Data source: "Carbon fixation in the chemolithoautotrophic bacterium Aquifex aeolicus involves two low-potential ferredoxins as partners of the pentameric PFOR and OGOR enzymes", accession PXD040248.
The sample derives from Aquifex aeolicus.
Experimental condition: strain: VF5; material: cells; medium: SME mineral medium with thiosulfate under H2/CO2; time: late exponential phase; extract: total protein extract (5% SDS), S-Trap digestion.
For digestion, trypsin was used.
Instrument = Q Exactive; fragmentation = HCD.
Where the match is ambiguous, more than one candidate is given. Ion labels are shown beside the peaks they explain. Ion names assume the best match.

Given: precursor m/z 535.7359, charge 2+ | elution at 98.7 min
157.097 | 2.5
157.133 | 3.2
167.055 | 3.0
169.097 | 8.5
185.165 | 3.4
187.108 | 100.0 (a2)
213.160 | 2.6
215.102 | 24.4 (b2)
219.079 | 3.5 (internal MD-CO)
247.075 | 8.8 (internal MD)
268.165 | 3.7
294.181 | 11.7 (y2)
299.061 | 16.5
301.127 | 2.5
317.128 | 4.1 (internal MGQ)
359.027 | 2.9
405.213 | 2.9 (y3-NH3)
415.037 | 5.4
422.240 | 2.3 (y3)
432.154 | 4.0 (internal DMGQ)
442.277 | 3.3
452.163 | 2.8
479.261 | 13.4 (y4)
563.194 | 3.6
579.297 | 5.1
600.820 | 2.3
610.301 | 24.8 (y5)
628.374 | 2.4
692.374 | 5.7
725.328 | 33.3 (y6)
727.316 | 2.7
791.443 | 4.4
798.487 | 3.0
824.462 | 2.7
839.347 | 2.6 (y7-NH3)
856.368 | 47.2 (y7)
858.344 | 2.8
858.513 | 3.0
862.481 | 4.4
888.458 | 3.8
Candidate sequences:
- DVMDMGQFK | very high
Mods: none | Calculated monoisotopic mass: 1069.4573 Da | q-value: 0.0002 | Source protein: Ferredoxin oxidoreductase beta subunit (forB2, O67230) | Precursor neutral mass: 1069.457 Da